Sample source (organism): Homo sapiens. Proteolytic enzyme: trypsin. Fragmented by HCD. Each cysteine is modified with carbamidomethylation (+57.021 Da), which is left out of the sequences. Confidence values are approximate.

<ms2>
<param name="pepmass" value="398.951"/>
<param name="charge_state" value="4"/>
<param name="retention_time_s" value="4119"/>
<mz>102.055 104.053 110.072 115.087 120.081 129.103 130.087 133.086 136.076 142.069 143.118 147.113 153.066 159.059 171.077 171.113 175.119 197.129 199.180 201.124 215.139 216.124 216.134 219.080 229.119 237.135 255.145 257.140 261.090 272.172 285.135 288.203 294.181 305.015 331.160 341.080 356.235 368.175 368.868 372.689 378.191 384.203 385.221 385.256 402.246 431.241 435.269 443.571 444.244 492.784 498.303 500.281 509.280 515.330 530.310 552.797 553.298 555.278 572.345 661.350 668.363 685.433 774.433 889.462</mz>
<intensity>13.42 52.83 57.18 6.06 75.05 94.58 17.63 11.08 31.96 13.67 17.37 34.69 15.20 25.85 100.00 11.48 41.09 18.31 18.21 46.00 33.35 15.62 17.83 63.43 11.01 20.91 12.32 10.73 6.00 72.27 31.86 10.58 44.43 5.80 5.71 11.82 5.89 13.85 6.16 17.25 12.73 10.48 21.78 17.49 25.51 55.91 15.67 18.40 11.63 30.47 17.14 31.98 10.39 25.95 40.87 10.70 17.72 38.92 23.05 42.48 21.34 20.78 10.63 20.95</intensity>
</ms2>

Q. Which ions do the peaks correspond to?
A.
| m/z | ion |
|---|---|
| 147.113 | y1 |
| 294.181 | y2 |
| 431.241 | y3 |
| 216.124 | y3^2 |
| 530.310 | y4 |
| 661.350 | y5 |
| 774.433 | y6 |
| 889.462 | y7 |
| 509.280 | y8^2 |
| 552.797 | y9^2 |
| 368.868 | y9^3 |
| 129.103 | y1-H2O |
| 130.087 | y1-NH3 |
| 500.281 | y8-H2O^2 |
| 219.080 | a2 |
| 331.160 | int. SKD |
| 368.175 | int. MVH |
| 384.203 | int. VHF |
| 444.244 | int. LSKD |
| 102.055 | Imm-E |
| 104.053 | Imm-M |
| 110.072 | Imm-H |
| 120.081 | Imm-F |

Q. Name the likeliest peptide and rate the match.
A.
#1 DMELSKDIMVHFK - confident